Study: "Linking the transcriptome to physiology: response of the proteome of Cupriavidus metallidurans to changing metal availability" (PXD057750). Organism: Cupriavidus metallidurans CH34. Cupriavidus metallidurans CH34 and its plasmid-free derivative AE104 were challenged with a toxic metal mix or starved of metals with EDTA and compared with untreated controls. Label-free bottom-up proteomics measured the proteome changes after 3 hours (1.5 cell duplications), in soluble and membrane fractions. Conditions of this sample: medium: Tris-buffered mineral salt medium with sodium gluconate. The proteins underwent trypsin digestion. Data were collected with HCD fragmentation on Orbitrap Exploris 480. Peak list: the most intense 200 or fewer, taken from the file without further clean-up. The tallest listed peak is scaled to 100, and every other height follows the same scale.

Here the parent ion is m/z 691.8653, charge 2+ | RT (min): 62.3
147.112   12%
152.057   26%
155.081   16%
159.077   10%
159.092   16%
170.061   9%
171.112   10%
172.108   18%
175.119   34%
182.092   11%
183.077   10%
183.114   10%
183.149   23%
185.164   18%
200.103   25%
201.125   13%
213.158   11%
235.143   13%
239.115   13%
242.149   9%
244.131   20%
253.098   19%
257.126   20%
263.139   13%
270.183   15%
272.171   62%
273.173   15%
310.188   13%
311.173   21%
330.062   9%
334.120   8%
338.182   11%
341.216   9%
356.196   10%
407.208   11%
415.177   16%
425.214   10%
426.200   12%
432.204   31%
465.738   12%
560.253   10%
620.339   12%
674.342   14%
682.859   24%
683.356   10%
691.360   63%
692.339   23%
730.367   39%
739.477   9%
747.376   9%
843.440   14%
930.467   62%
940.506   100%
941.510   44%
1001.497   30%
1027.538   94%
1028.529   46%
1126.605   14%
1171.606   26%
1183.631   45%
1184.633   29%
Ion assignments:
175.119	y(1)+
432.204	y(3)+
730.367	y(6)+
940.506	y(8)+
1027.538	y(9)+
1126.605	y(10)+
1183.631	y(11)+
200.103	b(2)+
257.126	b(3)+
356.196	b(4)+
415.177	y(3)-NH3+
182.092	b(2)-H2O+
183.077	b(2)-NH3+
239.115	b(3)-H2O+
338.182	b(4)-H2O+
425.214	b(5)-H2O+
426.200	b(5)-NH3+
172.108	a(2)+
682.859	precursor-H2O++
171.112	internal-LG
242.149	internal-LQ
244.131	internal-GVS
683.356	precursor-H2O++ isotope
941.510	y(8)+ isotope
1184.633	y(11)+ isotope
Interpretation: QAGVSPLGLQPC[Carbamidomethyl]R (almost certain)
Modifications: carbamidomethylation on C12
Formula: C58H99N19O18S
Share of listed intensity explained: 48%
Bond coverage: 7 of 12
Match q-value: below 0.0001
Species: Cupriavidus metallidurans
Order not shown by the fragments: Q1-A2, P6-L7, G8-Q10, P11-C12